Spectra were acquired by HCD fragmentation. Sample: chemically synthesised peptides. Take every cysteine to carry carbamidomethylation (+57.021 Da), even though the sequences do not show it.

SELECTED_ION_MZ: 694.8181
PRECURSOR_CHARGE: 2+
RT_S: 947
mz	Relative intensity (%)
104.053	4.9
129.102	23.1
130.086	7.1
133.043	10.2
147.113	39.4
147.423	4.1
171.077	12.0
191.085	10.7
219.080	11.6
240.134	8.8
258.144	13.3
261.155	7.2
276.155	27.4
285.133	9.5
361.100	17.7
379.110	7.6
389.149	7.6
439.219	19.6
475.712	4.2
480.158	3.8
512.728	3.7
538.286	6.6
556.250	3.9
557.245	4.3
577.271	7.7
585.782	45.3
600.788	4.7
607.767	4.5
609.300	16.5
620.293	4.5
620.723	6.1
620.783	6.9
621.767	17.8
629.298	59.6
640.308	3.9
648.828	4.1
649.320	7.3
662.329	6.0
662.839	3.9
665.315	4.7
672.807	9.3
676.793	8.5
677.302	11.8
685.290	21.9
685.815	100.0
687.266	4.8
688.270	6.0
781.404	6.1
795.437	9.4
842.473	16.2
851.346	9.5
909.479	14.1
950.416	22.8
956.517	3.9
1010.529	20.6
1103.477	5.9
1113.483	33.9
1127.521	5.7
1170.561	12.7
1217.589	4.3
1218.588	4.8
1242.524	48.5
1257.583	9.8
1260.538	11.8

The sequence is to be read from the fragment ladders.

In neutral form, the 2+ precursor at m/z 694.8181 has a mass of 1387.622 Da.

y series, reading in from the C-terminus, initial value water plus a proton (19.018):
y1 147.113: +128.095 = K
y2 276.155: +129.042 = E
y3 439.219: +163.064 = Y
y4 538.286: +99.067 = V
y6 795.437: +257.151 = a gap (could be E + K, or R + T, in either order)
y7 909.479: +114.042 = N
y8 1010.529: +101.050 = T
y9 1170.561: +160.032 = C(+57.02)
y10 1257.583: +87.022 = S
Delta mass, final y ion to intact peptide (MH+): 131.05 = M

From the N-terminus, the b series, with one proton (1.007) as its origin:
b2 219.080: +218.073 = a gap (could be A + M(+15.99), or M + S, in either order)
b3 379.110: +160.030 = C(+57.02)
b4 480.158: +101.048 = T
b 851.346: +371.188 = a stretch that the mass alone does not identify
b 950.416: +99.070 = V
b 1113.483: +163.067 = Y
b 1242.524: +129.041 = E
What is left from the last b ion to MH+ less water: 128.09 = K

Together the steps give MSCTN(257.151 Da)VYEK, with each open stretch written as its mass.

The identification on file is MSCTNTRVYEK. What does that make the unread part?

TR weighs 257.149, for the gap of 257.151.
Calculated mass 1387.622 Da; observed 1387.622 Da.

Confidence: 0.99
What each peak is: 104.05 immonium M, 129.10 y1-H2O, 130.09 y1-NH3, 133.04 immonium C(cam), 147.11 y1, 191.09 a2, 219.08 b2, 258.14 y2-H2O, 276.16 y2, 361.10 b3-H2O, 379.11 b3, 439.22 y3, 475.71 b8(2+), 480.16 b4, 538.29 y4, 557.25 b9(2+), 577.27 y9-NH3(2+), 585.78 y9(2+), 620.29 y10-H2O(2+), 620.78 y10-NH3(2+), 621.77 b10(2+), 629.30 y10(2+), 685.82 precursor-H2O(2+), 795.44 y6, 851.35 b7, 909.48 y7, 950.42 b8, 1010.53 y8, 1113.48 b9, 1170.56 y9, 1242.52 b10, 1257.58 y10